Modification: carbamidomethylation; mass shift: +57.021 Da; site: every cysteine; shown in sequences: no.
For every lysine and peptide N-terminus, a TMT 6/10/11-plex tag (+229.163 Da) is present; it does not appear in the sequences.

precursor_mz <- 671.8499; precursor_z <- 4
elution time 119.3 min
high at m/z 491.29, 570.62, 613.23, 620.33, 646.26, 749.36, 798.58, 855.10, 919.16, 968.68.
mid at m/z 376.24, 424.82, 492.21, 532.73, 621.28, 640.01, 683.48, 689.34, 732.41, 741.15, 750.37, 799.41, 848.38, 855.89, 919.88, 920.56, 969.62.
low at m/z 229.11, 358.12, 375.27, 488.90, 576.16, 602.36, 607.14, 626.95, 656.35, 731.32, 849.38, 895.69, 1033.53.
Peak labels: y_1 +K = 376.24, y_2 +D = 491.29, y_3 +E = 620.33, y_4 +E = 749.36, y_4++ = 375.27, y_5 +V = 848.38, y_5++ = 424.82, y_6++ +Q = 488.90, b_9++ = 626.95, b_10++ +L = 683.48, b_11++ +D = 741.15, b_12++ +D = 798.58, b_13++ +L = 855.10, b_14++ +Q = 919.16, b_15++ +V = 968.68, y_3-H2O = 602.36, y_4-H2O = 731.32, y_2 iso1 = 492.21, y_3 iso1 = 621.28, y_4 iso1 = 750.37, y_5 iso1 = 849.38
Call: SLQEAHQQTLDDLQVEEDK
Estimated confidence: almost certain
Molecular formula: C108[13C]8H188N28[15N]2O42
Theoretical neutral mass: 2683.3706 Da
Intensity explained: 62%
Backbone bonds with an ion: 10 of 18
Organism: Mus musculus
Order not fixed by the main ion series: S1-T9

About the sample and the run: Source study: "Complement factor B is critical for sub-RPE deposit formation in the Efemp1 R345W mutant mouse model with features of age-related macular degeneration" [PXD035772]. The sample is from Mus musculus. Digest: trypsin. Instrument used: Orbitrap Fusion Lumos. Fragmentation used: CID. Fragment tolerance: 0.5 m/z.